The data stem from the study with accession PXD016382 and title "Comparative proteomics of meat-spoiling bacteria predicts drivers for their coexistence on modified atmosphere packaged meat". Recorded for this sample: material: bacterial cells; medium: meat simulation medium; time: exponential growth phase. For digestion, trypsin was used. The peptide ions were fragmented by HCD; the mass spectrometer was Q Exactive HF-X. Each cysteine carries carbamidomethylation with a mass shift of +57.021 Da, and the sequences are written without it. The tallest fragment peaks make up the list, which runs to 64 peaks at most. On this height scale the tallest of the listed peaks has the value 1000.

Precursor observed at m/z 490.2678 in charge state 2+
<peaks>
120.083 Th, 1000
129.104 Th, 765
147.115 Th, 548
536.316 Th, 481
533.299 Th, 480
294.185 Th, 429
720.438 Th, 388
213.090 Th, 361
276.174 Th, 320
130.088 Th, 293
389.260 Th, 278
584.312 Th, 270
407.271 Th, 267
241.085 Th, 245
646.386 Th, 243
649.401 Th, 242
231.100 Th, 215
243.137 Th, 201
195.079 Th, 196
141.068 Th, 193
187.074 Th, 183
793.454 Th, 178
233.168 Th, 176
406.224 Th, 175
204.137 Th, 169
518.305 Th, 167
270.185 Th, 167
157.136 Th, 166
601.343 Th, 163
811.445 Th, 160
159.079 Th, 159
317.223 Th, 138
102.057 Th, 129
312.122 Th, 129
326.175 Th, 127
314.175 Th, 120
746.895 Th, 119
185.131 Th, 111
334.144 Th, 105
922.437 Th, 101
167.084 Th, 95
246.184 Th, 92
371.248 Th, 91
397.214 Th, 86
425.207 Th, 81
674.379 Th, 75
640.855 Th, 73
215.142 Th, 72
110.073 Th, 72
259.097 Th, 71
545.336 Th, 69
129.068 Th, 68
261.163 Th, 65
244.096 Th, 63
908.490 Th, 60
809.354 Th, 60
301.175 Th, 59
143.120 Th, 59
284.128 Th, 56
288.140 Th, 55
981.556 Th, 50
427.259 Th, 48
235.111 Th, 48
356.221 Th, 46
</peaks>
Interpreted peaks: imm(F) = 120.083 | y1-H2O = 129.104 | y1 = 147.115 | y5 = 533.299 | y1-NH3 = 130.088 | y6 = 646.386 | b2 = 187.074 | y7 = 793.454 | y2 = 204.137 | a2 = 159.079 | y3 = 317.223 | imm(E) = 102.057 | b3 = 334.144 | y8 = 908.490
Call: ADFLSEIGK (fairly confident, 90%)
Precursor error: +19.2 ppm
Explained intensity: 37%
Backbone bonds with an ion: 7 of 8
Species: Carnobacterium maltaromaticum
Residues whose order the peaks leave open: S5-E6
Likely also present: EEALELFK (2+, m/z 489.76): b2 = 259.097 | y2 = 294.185 | y3 = 407.271 | y4 = 536.316 | y5 = 649.401 | y6 = 720.438